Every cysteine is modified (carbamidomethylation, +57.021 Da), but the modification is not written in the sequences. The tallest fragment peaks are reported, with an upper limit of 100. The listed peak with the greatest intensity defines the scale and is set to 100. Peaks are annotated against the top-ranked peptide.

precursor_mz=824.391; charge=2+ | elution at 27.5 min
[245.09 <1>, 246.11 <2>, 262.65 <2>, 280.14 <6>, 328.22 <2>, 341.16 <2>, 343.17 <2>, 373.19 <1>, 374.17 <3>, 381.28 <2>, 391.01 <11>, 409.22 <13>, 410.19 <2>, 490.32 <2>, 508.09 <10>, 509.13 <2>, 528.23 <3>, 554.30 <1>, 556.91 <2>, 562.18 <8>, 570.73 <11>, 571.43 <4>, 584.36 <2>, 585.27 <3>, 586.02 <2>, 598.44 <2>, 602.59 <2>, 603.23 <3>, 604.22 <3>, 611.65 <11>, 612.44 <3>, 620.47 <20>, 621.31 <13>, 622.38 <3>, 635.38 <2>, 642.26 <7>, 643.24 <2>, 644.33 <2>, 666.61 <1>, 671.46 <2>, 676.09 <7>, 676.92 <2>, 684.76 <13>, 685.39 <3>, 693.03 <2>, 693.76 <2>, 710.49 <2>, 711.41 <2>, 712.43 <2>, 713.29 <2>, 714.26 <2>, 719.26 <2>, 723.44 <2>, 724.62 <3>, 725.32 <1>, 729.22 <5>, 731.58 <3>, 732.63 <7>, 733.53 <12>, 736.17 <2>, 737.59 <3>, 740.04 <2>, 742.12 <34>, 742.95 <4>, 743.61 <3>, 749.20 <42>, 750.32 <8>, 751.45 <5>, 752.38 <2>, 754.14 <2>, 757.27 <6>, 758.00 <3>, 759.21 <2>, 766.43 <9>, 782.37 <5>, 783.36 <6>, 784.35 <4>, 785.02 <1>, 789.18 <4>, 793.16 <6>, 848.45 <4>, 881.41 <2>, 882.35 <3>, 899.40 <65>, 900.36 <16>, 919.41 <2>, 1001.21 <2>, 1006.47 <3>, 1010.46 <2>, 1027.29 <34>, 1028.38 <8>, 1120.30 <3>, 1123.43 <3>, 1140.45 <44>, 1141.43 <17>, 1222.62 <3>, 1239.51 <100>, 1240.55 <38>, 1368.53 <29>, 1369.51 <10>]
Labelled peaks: 280.14 = y2 +NF, 409.22 = y3 +E, 508.09 = y4 +V, 749.20 = y6 +QL, 848.45 = y7 +V, 1006.47 = y9 +SA, 528.23 = b4, 642.26 = b5 +N, 729.22 = b6 +S, 899.40 = b8 +AV, 1027.29 = b9 +Q, 1140.45 = b10 +L, 570.73 = b10^2+, 1239.51 = b11 +V, 620.47 = b11^2+, 1368.53 = b12 +E, 684.76 = b12^2+, 742.12 = b13^2+ +N, 391.01 = y3-H2O, 603.23 = y5-H2O, 782.37 = b7-H2O, 783.36 = b7-NH3, 881.41 = b8-H2O, 882.35 = b8-NH3, 1123.43 = b10-NH3, 1222.62 = b11-NH3, 410.19 = y3 iso1, 509.13 = y4 iso1, 643.24 = b5 iso1, 750.32 = y6 iso1, 784.35 = b7-NH3 iso1, 900.36 = b8 iso1, 1028.38 = b9 iso1, 1141.43 = b10 iso1, 1240.55 = b11 iso1, 1369.51 = b12 iso1
Best hit: HQDFNSAVQLVENF
Confidence in the match: 99%
Modified residues: none
Molecular formula: C73H106N20O24
Calculated monoisotopic mass: 1646.7689 Da
Taxon: Homo sapiens
Specificity: one end was not made by the enzyme
Order not fixed by the main ion series: H1-F4

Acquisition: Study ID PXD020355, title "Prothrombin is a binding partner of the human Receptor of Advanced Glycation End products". The sample material stems from Homo sapiens. The study searched for new binding partners of the receptor for advanced glycation end products (RAGE) in human plasma. It used pull-down assays with the RAGE ectodomain, separated the bound proteins by SDS-PAGE, and identified excised gel bands by LC-MS/MS. Each run is one gel spot or band from a pull-down experiment. Sample conditions: material: plasma; extract: pull-down eluate, SDS-PAGE gel band, trypsin and chymotrypsin in-gel digest; fraction: gel spot 63. The enzyme used for digestion was trypsin. Instrument: LTQ Orbitrap (fragmentation by CID). The fragment scans are low resolution (about ±0.5 m/z).